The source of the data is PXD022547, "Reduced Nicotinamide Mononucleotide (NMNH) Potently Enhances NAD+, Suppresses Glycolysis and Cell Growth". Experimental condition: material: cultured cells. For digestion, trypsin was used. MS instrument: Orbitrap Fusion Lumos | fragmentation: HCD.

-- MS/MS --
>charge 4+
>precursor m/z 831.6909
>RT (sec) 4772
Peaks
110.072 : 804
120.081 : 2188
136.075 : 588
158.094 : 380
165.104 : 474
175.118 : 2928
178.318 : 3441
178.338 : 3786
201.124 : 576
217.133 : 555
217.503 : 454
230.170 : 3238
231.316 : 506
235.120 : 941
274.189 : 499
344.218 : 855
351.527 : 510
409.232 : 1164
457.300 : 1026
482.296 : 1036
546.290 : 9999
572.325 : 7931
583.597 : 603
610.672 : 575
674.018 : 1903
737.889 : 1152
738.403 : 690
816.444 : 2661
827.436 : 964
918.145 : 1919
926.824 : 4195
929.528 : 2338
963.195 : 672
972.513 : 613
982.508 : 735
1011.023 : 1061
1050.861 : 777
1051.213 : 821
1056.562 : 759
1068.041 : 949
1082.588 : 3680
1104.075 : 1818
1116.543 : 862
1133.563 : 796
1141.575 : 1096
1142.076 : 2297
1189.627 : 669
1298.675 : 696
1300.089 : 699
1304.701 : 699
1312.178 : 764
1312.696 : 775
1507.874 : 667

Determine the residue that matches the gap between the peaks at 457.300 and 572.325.
The observed gap, 115.025, agrees with the residue mass of aspartate (D), 115.027.

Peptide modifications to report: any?
The answer is yes: a TMT 6/10/11-plex tag on the N-terminus and a TMT 6/10/11-plex tag on K12.

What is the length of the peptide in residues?
It has 25 residues.

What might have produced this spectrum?
(tmt)-NLDPFLLFDEFK(tmt)GGRPGGFPDHPHR
Match confidence: 99%

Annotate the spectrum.
110.072 → imm. H
120.081 → imm. F
158.094 → y(1)-NH3
175.118 → y(1)
230.170 → whole tag
235.120 → HP internal
344.218 → b(1)
409.232 → y(3)
457.300 → b(2)
546.290 → y(4)
572.325 → b(3)
674.018 → y(16)³⁺
816.444 → b(5)
827.436 → p-NH3⁴⁺
918.145 → y(22)³⁺
926.824 → b(21)³⁺
929.528 → b(6)
972.513 → b(22)³⁺
1068.041 → y(17)²⁺
1116.543 → y(10)
1141.575 → y(18)²⁺
1142.076 → y(18)²⁺+i
1304.701 → b(9)

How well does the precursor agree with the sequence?
The theoretical value, m/z 831.6924, yields a relative error of -1.8 ppm.

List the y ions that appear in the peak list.
y1, y3, y4, y10, y16, y17, y18 and y22.

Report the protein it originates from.
Pirin (PIR, O00625), residues 35 to 59.